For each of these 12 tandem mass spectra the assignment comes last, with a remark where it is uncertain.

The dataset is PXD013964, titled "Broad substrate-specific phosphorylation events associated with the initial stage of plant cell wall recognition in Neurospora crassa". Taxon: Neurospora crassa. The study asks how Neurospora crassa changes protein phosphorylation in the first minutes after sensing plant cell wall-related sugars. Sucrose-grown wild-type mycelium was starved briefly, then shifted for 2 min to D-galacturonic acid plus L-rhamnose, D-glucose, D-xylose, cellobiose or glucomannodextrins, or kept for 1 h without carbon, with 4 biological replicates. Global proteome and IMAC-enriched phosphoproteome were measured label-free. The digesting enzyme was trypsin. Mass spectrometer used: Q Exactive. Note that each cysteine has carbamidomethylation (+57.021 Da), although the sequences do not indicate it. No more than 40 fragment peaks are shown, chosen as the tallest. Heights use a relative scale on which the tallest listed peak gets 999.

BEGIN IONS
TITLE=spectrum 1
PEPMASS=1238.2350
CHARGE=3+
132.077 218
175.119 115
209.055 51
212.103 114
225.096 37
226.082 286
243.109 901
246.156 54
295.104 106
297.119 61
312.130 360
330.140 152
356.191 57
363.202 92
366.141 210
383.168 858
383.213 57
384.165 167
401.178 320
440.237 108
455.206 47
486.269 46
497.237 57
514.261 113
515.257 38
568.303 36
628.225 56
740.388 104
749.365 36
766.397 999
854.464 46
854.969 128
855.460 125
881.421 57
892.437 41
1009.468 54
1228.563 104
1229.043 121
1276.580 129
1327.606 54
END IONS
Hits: {"NQSAIPNMGMGGPPPAPSAGASGSTFGNFQDPTQGHAR picked at isotope +3": "70%", "NQSAIPN(deam)MGMGGPPPAPSAGASGSTFGNFQDPTQGHAR picked at isotope +2": "15%"}
Deamidation and a 13C precursor both add about 1 Da.
Labelled peaks for the first candidate:
175.119,y1
246.156,y2
383.213,y3
440.237,y4
766.397,y7
881.421,y8
1009.468,y9
1327.606,y12
243.109,b2
330.140,b3
401.178,b4
514.261,b5
749.365,y7-NH3
225.096,b2-H2O
226.082,b2-NH3
312.130,b3-H2O
383.168,b4-H2O
497.237,b5-NH3
486.269,a5
212.103,PN internal
363.202,PPPA internal

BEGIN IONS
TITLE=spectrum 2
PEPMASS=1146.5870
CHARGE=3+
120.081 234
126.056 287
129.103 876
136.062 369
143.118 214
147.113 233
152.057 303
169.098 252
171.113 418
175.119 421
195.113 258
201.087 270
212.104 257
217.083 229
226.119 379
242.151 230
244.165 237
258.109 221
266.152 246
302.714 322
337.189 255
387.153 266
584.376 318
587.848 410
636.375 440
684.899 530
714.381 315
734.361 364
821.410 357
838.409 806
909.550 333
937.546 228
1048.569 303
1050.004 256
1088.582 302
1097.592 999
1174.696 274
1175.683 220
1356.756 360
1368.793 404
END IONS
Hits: {"GLAENPPAAPET(ph)PVAETAVATPPPPAPPKEPLTK picked at isotope +2": "30%", "GLAENPPAAPETPVAETAVAT(ph)PPPPAPPKEPLTK picked at isotope +2": "25%", "GLAENPPAAPETPVAET(ph)AVATPPPPAPPKEPLTK picked at isotope +2": "5%"}
These differ only in where the modification sits.
Labelled peaks for the first candidate:
147.113,y1
909.550,y8
1174.696,y11
587.848,y11²⁺
636.375,y12²⁺
1368.793,y13
684.899,y13²⁺
171.113,b2
242.151,b3
821.410,b9
129.103,y1-H2O
143.118,a2
266.152,PPA internal
337.189,PPAA internal

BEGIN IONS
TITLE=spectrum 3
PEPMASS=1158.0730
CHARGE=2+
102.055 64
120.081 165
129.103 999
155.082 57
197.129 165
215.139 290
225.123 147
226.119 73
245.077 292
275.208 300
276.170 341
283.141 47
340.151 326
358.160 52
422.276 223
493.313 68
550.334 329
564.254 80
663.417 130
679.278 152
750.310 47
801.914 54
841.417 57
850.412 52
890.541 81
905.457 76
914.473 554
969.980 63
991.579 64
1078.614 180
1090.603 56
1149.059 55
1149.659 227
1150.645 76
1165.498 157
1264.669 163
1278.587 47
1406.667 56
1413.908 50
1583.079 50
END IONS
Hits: {"EIDEPGAGSGHDASTGGLLGAFKK picked at isotope +1": "99%"}
Labelled peaks:
275.208,y2
422.276,y3
493.313,y4
550.334,y5
663.417,y6
890.541,y9
991.579,y10
1078.614,y11
1149.659,y12
1264.669,y13
801.914,y17²⁺
914.473,y20²⁺
358.160,b3
129.103,y1-H2O
905.457,y20-H2O²⁺
969.980,y21-H2O²⁺
225.123,b2-H2O
340.151,b3-H2O
102.055,a1
215.139,a2
1149.059,prec-NH3²⁺
155.082,PG internal
226.119,PGA internal
245.077,DE internal
276.170,FK internal
283.141,PGAG internal
120.081,immonium F

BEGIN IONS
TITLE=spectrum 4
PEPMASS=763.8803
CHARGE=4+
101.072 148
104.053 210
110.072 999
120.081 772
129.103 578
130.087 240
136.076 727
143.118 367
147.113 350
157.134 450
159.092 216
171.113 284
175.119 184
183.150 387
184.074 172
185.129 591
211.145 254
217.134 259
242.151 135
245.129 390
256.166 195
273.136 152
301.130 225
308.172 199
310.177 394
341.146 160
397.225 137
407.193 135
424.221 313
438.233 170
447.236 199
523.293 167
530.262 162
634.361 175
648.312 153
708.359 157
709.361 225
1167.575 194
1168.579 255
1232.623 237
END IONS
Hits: {"LAAVHYHTVFTTPDQHGIFNFMVNYK picked at isotope +2": "85%"}
Labelled peaks:
147.113,y1
310.177,y2
424.221,y3
523.293,y4
1232.623,y10
185.129,b2
256.166,b3
447.236,b8²⁺
129.103,y1-H2O
130.087,y1-NH3
407.193,y3-NH3
438.233,b8-H2O²⁺
157.134,a2
143.118,AV-CO internal
171.113,AV internal
242.151,AAV internal
273.136,HY-CO internal
301.130,HY internal
308.172,AVH internal
341.146,PDQ internal
648.312,PDQHGI internal
101.072,immonium Q
104.053,immonium M
110.072,immonium H
120.081,immonium F
136.076,immonium Y

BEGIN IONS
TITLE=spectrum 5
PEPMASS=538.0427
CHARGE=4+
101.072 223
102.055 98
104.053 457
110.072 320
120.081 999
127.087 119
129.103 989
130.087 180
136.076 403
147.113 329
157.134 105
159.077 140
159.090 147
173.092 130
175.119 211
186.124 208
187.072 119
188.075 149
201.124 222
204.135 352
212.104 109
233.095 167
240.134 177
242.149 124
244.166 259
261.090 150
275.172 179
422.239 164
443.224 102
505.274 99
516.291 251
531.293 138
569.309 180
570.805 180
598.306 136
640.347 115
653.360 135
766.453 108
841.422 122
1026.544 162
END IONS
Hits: {"DQKAPIILQTSQGGAAFFAGK picked at isotope +1": "90%"}
Labelled peaks:
147.113,y1
204.135,y2
275.172,y3
422.239,y4
569.309,y5
640.347,y6
443.224,b4
653.360,b6
766.453,b7
129.103,y1-H2O
130.087,y1-NH3
186.124,y2-H2O
101.072,immonium Q
120.081,immonium F

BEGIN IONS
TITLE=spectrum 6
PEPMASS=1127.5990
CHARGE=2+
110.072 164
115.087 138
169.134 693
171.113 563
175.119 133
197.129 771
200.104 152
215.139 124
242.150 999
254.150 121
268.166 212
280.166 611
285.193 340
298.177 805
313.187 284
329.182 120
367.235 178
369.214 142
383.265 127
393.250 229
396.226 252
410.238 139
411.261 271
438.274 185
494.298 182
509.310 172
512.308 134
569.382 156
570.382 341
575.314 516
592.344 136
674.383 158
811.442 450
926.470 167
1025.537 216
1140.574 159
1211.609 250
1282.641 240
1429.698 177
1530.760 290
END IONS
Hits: {"LGAAPVTLTFAADVDHVTQQAK picked at isotope +1": "99%"}
Labelled peaks:
575.314,y5
674.383,y6
811.442,y7
926.470,y8
1025.537,y9
1140.574,y10
1211.609,y11
1282.641,y12
1429.698,y13
1530.760,y14
171.113,b2
242.150,b3
313.187,b4
410.238,b5
509.310,b6
329.182,y3-NH3
592.344,b7-H2O
285.193,a4
169.134,PV-CO internal
197.129,PV internal
200.104,QA internal
215.139,TL internal
268.166,APV internal
280.166,PVT-H2O internal
298.177,PVT internal
369.214,APVT internal
411.261,PVTL internal
512.308,PVTLT internal
110.072,immonium H

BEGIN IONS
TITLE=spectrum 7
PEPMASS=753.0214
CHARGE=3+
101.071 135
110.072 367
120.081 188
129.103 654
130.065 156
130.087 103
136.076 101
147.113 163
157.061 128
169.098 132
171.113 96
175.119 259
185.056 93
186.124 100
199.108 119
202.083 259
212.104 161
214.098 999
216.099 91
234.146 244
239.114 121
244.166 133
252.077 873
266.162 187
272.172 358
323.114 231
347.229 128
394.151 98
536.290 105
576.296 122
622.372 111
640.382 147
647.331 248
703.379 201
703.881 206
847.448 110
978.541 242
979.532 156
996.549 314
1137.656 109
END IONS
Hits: {"SNSQS(ph)YFTHKPTGTPLASPR picked at isotope +1": "30%", "SNS(ph)QSYFTHKPTGTPLASPR picked at isotope +1": "25%", "SNSQSYFT(ph)HKPTGTPLASPR picked at isotope +1": "10%", "SNSQSYFTHKPTGT(ph)PLASPR picked at isotope +1": "10%"}
These differ only in where the modification sits.
Labelled peaks for the first candidate:
175.119,y1
272.172,y2
640.382,y6
996.549,y10
202.083,b2
622.372,y6-H2O
978.541,y10-H2O
979.532,y10-NH3
185.056,b2-NH3
101.071,immonium Q
110.072,immonium H
120.081,immonium F
136.076,immonium Y

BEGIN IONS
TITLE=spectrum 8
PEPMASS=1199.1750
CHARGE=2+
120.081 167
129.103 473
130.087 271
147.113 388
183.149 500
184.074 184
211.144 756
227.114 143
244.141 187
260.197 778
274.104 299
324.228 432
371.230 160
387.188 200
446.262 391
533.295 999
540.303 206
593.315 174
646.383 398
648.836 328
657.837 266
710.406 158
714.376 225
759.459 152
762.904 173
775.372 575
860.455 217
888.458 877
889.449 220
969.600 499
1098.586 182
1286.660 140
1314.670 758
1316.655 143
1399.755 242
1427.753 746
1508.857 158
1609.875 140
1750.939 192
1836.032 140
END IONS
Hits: {"SRFPASELPLSELPLLISGELK picked at isotope +1": "99%"}
Labelled peaks:
147.113,y1
260.197,y2
446.262,y4
533.295,y5
646.383,y6
759.459,y7
969.600,y9
244.141,b2
775.372,b7
888.458,b8
1098.586,b10
593.315,b11²⁺
1314.670,b12
657.837,b12²⁺
1427.753,b13
714.376,b13²⁺
762.904,b14²⁺
129.103,y1-H2O
130.087,y1-NH3
371.230,y3-H2O
227.114,b2-NH3
648.836,b12-H2O²⁺
1399.755,a13
183.149,LP-CO internal
211.144,LP internal
274.104,SGE internal
324.228,LPL internal
387.188,ISGE internal
540.303,PLSEL internal
120.081,immonium F

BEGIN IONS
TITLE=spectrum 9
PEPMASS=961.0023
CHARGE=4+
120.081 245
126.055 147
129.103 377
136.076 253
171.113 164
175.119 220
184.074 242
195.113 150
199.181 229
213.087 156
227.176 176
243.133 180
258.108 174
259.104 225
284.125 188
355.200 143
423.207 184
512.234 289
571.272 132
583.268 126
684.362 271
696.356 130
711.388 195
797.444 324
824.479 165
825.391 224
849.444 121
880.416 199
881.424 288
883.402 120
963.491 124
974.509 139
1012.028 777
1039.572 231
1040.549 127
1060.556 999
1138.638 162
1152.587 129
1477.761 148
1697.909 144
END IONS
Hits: {"LIEAGEALPEGVEALEVPPPMPYEAVVSQIQSIAHR picked at isotope +1": "90%"}
Labelled peaks:
175.119,y1
195.113,y5³⁺
711.388,y6
824.479,y7
1039.572,y9
1138.638,y10
1697.909,y15
849.444,y15²⁺
963.491,y17²⁺
1012.028,y18²⁺
1060.556,y19²⁺
227.176,b2
684.362,b7
797.444,b8
199.181,a2
171.113,AV internal
243.133,IE internal
258.108,EAG internal
284.125,PEG internal
423.207,PPPM internal
512.234,PEGVE internal
136.076,immonium Y

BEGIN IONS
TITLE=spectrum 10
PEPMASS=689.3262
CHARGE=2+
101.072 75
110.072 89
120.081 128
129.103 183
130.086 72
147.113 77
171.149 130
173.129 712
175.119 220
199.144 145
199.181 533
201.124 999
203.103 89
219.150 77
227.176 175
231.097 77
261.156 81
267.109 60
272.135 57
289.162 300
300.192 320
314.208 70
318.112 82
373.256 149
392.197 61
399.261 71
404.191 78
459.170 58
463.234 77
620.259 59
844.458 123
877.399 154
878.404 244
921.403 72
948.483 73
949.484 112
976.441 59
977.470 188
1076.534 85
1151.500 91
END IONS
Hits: {"IITEADE(me)EAMNK": "30%", "IITEADEE(me)AMNK": "30%", "IITEAD(me)EEAMNK": "15%"}
These differ only in where the modification sits.
Labelled peaks for the first candidate:
147.113,y1
261.156,y2
392.197,y3
463.234,y4
921.403,y8
1151.500,y10
227.176,b2
129.103,y1-H2O
130.086,y1-NH3
199.181,a2

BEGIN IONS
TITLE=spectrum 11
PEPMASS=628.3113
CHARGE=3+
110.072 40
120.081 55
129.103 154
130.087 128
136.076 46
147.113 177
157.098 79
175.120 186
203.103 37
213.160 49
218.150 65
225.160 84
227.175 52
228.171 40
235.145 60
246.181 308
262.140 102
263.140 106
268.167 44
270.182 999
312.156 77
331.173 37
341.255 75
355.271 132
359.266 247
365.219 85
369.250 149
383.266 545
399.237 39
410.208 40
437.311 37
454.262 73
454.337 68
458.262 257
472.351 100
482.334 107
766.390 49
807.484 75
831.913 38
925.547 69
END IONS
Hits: {"TTMAAN(deam)RNDGFTSALRR": "30%", "TTMAANRN(deam)DGFTSALRR": "20%", "FREAEDM(ox)LCRVLEAK": "10%", "TTMAANRNDGFTSALRR picked at isotope +1": "10%"}
Labelled peaks for the first candidate:
175.120,y1
454.262,y8²⁺
203.103,b2
766.390,y14-H2O²⁺
831.913,y15-H2O²⁺
120.081,immonium F

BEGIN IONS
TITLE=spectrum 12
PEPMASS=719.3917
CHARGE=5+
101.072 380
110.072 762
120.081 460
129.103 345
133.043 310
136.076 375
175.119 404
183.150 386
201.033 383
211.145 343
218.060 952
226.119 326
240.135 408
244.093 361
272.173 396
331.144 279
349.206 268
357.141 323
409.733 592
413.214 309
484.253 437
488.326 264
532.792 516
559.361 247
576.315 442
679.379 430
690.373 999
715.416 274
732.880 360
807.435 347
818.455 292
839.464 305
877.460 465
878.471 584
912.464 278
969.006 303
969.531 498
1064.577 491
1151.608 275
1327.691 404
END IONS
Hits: {"KVIFASCAPPIIYPHIYGIDLASPQELIAHEK picked at isotope +2": "90%"}
Labelled peaks:
413.214,y3
484.253,y4
839.464,y7
1064.577,y9
532.792,y9²⁺
1151.608,y10
488.326,b4
559.361,b5
877.460,b8
129.103,y1-H2O
211.145,b2-NH3
101.072,immonium Q
110.072,immonium H
120.081,immonium F
133.043,immonium C(cam)
136.076,immonium Y
878.471,b8 13C